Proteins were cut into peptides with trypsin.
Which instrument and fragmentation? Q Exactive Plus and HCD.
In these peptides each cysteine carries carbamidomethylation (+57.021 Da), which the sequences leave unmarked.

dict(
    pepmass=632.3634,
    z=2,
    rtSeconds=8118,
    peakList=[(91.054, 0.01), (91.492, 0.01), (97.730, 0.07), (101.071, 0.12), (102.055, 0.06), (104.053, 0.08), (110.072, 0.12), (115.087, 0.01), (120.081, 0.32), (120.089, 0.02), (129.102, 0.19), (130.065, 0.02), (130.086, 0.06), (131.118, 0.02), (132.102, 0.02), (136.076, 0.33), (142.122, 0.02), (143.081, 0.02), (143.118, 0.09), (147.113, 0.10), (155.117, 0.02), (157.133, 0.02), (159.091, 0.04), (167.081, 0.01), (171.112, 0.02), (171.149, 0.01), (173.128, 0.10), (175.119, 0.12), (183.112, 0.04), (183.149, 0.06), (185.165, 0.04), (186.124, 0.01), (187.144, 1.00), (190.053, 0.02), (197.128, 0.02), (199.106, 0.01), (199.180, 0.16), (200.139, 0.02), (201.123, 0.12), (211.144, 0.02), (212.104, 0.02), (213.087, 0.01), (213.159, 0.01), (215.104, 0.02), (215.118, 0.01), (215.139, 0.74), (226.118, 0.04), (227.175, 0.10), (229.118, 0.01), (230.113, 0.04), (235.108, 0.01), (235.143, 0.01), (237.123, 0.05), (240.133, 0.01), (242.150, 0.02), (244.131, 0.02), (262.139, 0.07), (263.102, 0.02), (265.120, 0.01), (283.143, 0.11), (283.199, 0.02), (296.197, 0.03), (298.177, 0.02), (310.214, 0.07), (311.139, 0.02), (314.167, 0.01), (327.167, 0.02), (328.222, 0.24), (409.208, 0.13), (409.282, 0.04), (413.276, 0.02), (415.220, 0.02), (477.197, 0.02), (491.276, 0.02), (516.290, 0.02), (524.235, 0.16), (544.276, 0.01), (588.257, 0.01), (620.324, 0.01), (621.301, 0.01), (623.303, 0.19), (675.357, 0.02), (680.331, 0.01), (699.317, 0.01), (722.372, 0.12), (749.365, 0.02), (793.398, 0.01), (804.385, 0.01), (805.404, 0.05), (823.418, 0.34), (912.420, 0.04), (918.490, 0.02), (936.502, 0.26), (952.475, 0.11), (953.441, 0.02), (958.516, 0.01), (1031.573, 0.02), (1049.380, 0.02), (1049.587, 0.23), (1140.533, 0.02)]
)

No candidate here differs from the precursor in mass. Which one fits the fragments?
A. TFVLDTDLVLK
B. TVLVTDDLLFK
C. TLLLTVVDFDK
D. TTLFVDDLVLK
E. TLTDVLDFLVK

Option C: TLLLTVVDFDK.

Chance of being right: 99%
Matched peaks: 187.144 = a(2), 215.139 = b(2), 823.418 = y(7), 120.081 = imm(F), 936.502 = y(8), 328.222 = b(3), 1049.587 = y(9), 623.303 = y(5), 129.102 = y(1)-H2O, 199.180 = LL-CO internal, 524.235 = y(4), 409.208 = y(3), 722.372 = y(6), 201.123 = TV internal, 147.113 = y(1), 227.175 = LL internal, 173.128 = TV-CO internal, 262.139 = y(2), 310.214 = b(3)-H2O, 130.086 = y(1)-NH3, 805.404 = y(7)-H2O, 183.112 = TV-H2O internal, 415.220 = TVVD internal, 516.290 = y(9)-H2O^2+, 197.128 = b(2)-H2O, 918.490 = y(8)-H2O, 1031.573 = y(9)-H2O, 477.197 = VDFD internal, 215.104 = VD internal, 263.102 = DF internal, 413.276 = LTVV internal, 244.131 = y(2)-H2O, 235.108 = DF-CO internal